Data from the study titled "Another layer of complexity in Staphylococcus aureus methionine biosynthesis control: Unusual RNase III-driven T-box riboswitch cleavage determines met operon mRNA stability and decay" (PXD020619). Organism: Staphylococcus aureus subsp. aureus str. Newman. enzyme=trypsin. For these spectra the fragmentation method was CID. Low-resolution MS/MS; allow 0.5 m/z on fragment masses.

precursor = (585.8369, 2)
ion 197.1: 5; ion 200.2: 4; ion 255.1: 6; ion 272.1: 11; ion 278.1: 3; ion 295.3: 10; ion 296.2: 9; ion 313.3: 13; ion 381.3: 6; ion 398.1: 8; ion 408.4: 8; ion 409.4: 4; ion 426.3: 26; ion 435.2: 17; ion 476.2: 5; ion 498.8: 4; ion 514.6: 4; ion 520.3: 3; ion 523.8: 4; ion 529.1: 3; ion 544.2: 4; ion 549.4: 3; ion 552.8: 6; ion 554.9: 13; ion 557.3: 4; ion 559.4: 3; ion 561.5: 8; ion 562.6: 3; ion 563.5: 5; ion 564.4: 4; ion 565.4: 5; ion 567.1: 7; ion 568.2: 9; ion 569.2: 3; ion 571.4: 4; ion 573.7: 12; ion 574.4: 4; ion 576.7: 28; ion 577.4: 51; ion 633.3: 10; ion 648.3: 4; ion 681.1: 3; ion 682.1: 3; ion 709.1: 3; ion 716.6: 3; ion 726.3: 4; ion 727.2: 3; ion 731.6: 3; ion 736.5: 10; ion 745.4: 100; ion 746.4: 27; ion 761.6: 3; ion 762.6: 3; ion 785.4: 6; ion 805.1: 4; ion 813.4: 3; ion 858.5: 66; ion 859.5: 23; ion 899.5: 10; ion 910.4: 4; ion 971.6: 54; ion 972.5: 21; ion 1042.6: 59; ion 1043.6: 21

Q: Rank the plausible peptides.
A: KAIIYFYPR
P(correct): 0.99
Runners-up: -

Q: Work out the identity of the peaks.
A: {"272.1": "y2", "435.2": "y3", "745.4": "y5", "858.5": "y6", "971.6": "y7", "1042.6": "y8", "200.2": "b2", "313.3": "b3", "426.3": "b4", "736.5": "b6", "899.5": "b7", "255.1": "y2-NH3", "565.4": "y4-NH3", "295.3": "b3-H2O", "408.4": "b4-H2O", "571.4": "b5-H2O", "576.7": "p-H2O²⁺", "746.4": "y5 M+1", "859.5": "y6 M+1", "972.5": "y7 M+1", "1043.6": "y8 M+1"}

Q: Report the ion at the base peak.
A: That peak, m/z 745.4, is y5: the last 5 residues (YFYPR), charge 1+.